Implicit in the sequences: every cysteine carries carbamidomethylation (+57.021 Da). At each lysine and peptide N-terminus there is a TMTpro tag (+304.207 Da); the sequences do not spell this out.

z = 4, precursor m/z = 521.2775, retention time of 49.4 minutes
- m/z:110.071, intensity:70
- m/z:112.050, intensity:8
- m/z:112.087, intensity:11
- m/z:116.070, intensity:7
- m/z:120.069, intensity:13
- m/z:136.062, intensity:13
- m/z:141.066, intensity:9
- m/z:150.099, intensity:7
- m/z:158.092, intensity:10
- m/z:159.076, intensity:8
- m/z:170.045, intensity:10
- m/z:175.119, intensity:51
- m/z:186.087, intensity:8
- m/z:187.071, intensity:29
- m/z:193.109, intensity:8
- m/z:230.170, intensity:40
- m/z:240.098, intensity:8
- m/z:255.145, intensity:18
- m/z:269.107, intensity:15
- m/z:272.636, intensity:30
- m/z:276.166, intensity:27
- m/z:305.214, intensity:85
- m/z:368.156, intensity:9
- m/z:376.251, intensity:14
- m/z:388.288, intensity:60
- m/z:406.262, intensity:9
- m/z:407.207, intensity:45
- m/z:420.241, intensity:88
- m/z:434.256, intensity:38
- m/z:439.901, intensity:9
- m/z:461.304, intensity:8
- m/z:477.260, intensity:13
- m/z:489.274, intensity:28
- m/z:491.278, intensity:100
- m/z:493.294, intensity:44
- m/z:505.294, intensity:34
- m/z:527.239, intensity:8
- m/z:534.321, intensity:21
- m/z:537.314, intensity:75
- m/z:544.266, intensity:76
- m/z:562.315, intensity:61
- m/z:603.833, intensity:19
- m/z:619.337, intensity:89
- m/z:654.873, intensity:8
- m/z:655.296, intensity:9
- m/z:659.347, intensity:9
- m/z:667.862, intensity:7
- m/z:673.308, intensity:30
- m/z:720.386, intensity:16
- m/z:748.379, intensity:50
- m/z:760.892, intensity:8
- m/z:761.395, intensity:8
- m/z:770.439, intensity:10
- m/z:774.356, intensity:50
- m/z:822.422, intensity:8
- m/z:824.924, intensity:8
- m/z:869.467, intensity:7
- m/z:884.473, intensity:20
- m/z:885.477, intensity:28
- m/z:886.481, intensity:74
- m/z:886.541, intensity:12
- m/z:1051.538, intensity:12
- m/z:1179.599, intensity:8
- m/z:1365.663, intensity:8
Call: EGAGEQKTEHMTR, probability 0.99
Modifications: only the fixed ones
Calculated monoisotopic mass: 2081.0821 Da
Intensity explained: 59%
Bond coverage: 12 of 12
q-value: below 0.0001
From protein: Interleukin enhancer-binding factor 3 (ILF3, Q12906)
Neutral mass: 2081.081 Da
Residues whose order the peaks leave open: none
Ions assigned:
y1: 175.12
y2: 276.17
y3: 407.21
y4: 544.27
y4^2+: 272.64
y5: 673.31
y6: 774.36
y7^2+: 603.83
y8^2+: 667.86
y10^2+: 760.89
y12^2+: 824.92
b1: 434.26
b2: 491.28
b3: 562.32
b4: 619.34
b5: 748.38
b7^2+: 654.87
y1-NH3: 158.09
y4-NH3: 527.24
y5-H2O: 655.30
y8-NH3^2+: 659.35
a1: 406.26
a3: 534.32
a5: 720.39
int(GE-CO): 159.08
int(GAG): 186.09
int(GE): 187.07
int(HM): 269.11
int(TEH): 368.16
immonium H: 110.07
immonium R-NH3: 112.09
intact tag: 305.21
y10^2+ isotope: 761.40

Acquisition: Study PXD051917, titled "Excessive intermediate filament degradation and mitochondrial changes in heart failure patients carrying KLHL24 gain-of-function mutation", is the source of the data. Species sampled: Homo sapiens. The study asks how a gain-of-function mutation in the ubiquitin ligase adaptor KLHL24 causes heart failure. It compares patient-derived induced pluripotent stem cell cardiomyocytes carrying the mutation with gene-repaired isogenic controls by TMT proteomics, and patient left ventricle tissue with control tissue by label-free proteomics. The peptides come from proteins digested with trypsin. These are HCD spectra acquired on Orbitrap Exploris 480.